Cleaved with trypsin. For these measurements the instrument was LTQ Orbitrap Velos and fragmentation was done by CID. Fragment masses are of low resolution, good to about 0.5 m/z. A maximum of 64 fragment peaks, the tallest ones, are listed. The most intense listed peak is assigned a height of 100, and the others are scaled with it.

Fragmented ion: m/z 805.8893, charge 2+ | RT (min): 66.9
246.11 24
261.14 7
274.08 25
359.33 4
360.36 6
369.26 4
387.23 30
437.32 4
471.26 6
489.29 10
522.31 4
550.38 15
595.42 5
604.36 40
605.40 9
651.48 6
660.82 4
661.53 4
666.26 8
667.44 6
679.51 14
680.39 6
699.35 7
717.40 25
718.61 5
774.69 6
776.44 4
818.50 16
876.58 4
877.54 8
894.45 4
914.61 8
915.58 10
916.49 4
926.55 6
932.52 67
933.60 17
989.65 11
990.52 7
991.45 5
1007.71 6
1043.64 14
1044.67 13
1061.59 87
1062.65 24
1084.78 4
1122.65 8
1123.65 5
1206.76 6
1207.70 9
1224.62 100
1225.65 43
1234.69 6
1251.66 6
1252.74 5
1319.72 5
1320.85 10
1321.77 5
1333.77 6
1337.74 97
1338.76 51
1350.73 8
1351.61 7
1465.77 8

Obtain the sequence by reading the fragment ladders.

A precursor at m/z 805.8893 with charge 2+ means a neutral mass of 1609.764 Da.

y series, read from the C-terminus, starting from water plus a proton (19.018):
y2 261.14: +242.12 = a gap, perhaps E + L/I, or K/Q + N
y3 360.36: +99.22 = V
y4 489.29: +128.93 = E
y5 604.36: +115.07 = D
y6 717.40: +113.04 = L/I
y7 818.50: +101.10 = T
y8 932.52: +114.02 = N
y9 1061.59: +129.07 = E
y10 1224.62: +163.03 = Y
y11 1337.74: +113.12 = L/I
From the last y ion to the whole peptide (MH+): 273.03 = a gap, perhaps C(+57.02) + L/I, or S + W

With a proton (1.007) as the starting point, the b ladder from the N-terminus reads:
b2 274.08: +273.07 = a gap, perhaps C(+57.02) + L/I, or S + W
b3 387.23: +113.15 = L/I
b4 550.38: +163.15 = Y
b5 679.51: +129.13 = E
b7 894.45: +214.94 = a gap, perhaps K/Q + S, or N + T
b9 1122.65: +228.20 = a gap, perhaps D + L/I, or E + V, or M + P, or N + N
b10 1251.66: +129.01 = E
b11 1350.73: +99.07 = V
Last b ion to whole peptide (MH+, less water): 242.03 = a gap, perhaps E + L/I, or K/Q + N

Combined: <gap 273.07>LYENTLDEV<gap 242.12>. These steps give only the mass of each gap. Leu and Ile weigh the same, so both are written L.

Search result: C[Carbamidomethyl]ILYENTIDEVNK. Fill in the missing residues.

Gap 273.07 -> C[Carbamidomethyl]I (273.115)
Gap 242.12 -> NK (242.138)
Calculated mass 1609.766 Da; observed 1609.764 Da.

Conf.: 99%
Annotation: 246.11 a2 | 261.14 y2 | 274.08 b2 | 360.36 y3 | 369.26 b3-H2O | 387.23 b3 | 471.26 y4-H2O | 489.29 y4 | 522.31 a4 | 550.38 b4 | 604.36 y5 | 605.40 y5 13C | 651.48 a5 | 679.51 b5 | 680.39 b5 13C | 699.35 y6-H2O | 717.40 y6 | 776.44 b6-NH3 | 818.50 y7 | 876.58 b7-H2O | 877.54 b7-NH3 | 894.45 b7 | 914.61 y8-H2O | 915.58 y8-NH3 | 916.49 y8-NH3 13C | 932.52 y8 | 933.60 y8 13C | 989.65 b8-H2O | 1043.64 y9-H2O | 1061.59 y9 | 1062.65 y9 13C | 1122.65 b9 | 1123.65 b9 13C | 1206.76 y10-H2O | 1207.70 y10-NH3 | 1224.62 y10 | 1225.65 y10 13C | 1234.69 b10-NH3 | 1251.66 b10 | 1252.74 b10 13C | 1319.72 y11-H2O | 1333.77 b11-NH3 | 1337.74 y11 | 1338.76 y11 13C | 1350.73 b11 | 1351.61 b11 13C